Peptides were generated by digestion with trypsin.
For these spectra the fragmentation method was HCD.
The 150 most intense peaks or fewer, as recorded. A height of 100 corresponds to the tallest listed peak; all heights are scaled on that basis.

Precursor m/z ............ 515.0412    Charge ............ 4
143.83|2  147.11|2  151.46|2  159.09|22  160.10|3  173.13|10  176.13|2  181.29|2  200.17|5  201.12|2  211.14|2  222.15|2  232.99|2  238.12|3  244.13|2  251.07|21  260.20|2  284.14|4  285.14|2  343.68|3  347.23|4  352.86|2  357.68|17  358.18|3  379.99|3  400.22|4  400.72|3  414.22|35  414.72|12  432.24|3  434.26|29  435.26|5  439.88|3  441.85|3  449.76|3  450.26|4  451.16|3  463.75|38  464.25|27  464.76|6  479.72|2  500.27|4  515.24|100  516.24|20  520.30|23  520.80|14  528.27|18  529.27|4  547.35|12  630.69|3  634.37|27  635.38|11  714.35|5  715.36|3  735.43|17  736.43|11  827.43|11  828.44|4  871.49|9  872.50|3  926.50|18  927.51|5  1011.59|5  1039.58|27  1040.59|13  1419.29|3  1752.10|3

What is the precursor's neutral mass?
(m/z − 1.00728) × 4 = 2056.136 Da.

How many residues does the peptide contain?
A total of 17 residues.

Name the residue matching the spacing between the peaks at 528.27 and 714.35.
The residue matching the gap of 186.08 is tryptophan (W), residue mass 186.08.

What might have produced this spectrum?
ARYHWLVLPWTSISSLK
Estimated probability: 99%
Alternatives: none close

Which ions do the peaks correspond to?
463.75 -> b7 2+; 414.22 -> b6 2+; 434.26 -> y4; 464.25 -> b7 2+ 13C; 1039.58 -> b8; 634.37 -> y6; 520.30 -> b8 2+; 159.09 -> imm W; 528.27 -> b4; 926.50 -> b7; 735.43 -> y7; 357.68 -> b5 2+; 520.80 -> b8 2+ 13C; 1040.59 -> b8 13C; 547.35 -> y5; 414.72 -> b6 2+ 13C; 736.43 -> y7 13C; 827.43 -> b6; 635.38 -> y6 13C; 173.13 -> int(SI-CO); 464.76 -> b7 2+ 13C2; 714.35 -> b5; 1011.59 -> a8; 927.51 -> b7 13C; 435.26 -> y4 13C; 347.23 -> y3; 529.27 -> b4 13C; 828.44 -> b6 13C; 284.14 -> int(PW); 715.36 -> b5 13C; 160.10 -> imm W 13C; 358.18 -> b5 2+ 13C; 147.11 -> y1; 201.12 -> int(SI); 260.20 -> y2